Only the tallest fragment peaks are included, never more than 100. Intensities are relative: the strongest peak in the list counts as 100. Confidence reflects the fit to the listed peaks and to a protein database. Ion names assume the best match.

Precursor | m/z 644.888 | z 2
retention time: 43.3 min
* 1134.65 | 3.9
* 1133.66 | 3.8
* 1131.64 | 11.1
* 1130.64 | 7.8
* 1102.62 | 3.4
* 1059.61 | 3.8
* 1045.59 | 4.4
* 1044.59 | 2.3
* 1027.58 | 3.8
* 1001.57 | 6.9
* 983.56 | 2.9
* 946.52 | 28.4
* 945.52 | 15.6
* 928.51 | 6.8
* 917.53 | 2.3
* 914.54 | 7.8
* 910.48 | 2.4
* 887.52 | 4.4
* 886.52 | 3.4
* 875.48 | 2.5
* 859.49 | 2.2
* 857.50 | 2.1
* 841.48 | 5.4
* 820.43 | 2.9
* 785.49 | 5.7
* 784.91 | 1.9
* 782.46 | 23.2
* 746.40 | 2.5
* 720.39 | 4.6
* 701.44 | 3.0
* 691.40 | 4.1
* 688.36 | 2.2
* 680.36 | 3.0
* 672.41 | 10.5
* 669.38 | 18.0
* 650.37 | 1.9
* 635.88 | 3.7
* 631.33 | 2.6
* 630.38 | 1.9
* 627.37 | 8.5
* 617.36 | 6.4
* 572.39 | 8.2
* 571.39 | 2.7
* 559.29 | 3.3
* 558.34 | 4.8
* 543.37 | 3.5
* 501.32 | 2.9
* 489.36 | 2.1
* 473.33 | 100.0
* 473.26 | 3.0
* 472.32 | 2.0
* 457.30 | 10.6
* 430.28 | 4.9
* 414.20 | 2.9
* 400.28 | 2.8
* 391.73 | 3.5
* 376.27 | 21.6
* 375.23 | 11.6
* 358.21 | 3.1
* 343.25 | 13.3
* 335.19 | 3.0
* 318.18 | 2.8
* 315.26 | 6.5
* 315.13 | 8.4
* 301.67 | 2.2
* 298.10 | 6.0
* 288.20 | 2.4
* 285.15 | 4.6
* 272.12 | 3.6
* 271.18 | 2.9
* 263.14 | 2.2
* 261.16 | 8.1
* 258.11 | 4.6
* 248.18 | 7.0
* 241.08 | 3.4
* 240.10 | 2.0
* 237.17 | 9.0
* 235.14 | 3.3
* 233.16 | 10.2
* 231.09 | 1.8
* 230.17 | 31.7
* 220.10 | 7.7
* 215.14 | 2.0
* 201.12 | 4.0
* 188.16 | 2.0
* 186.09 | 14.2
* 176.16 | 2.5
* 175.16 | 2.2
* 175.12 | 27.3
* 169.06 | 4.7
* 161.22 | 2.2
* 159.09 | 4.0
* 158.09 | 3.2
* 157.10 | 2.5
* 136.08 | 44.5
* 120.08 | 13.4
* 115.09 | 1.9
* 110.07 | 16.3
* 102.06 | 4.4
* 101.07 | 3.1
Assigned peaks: {"175.12": "y_1+", "288.20": "y_2+", "375.23": "y_3+", "617.36": "y_5+", "746.40": "y_6+", "859.49": "y_7+", "946.52": "y_8+", "343.25": "b_1+", "430.28": "b_2+", "543.37": "b_3+", "672.41": "b_4+", "785.49": "b_5+", "914.54": "b_6+", "1001.57": "b_7+", "158.09": "y_1-NH3+", "271.18": "y_2-NH3+", "358.21": "y_3-NH3+", "841.48": "y_7-H2O+", "928.51": "y_8-H2O+", "983.56": "b_7-H2O+", "315.26": "a_1+", "635.88": "p-H2O++", "102.06": "immonium E", "230.17": "cleaved tag"}
Interpretation: [TMT6plex]-LSIELESIR, probability 99%
PTMs: a TMT 6/10/11-plex tag on the N-terminus | Chemical formula: C54[13C]4H102N13[15N]O18 | Monoisotopic mass: 1287.7601 Da | Bond coverage: 8 of 8 | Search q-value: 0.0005 | Source protein: Uncharacterized protein (DQK91_08585, A0A6P1ZIJ4) | Protein positions: 243-251 | Measured neutral mass: 1287.761 Da | Residues whose order the peaks leave open: none
Apparently also in the isolation window: [TMT6plex]-LNPDLYVGQEVPK[TMT6plex], charge 3, m/z 644.04; its peaks: y_1+ 376.27, b_2+ 457.30, y_2+ 473.33, y_3+ 572.39, b_4+ 669.38, y_4+ 701.44, b_5+ 782.46, y_6+ 886.52, b_6+ 945.52, b_7+ 1044.59

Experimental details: Sampled organism(s): Oceanidesulfovibrio marinus. Conditions of this sample: run type: fraction series; strain: CS1; material: cells. Protease: trypsin. Setup: Q Exactive Plus, HCD.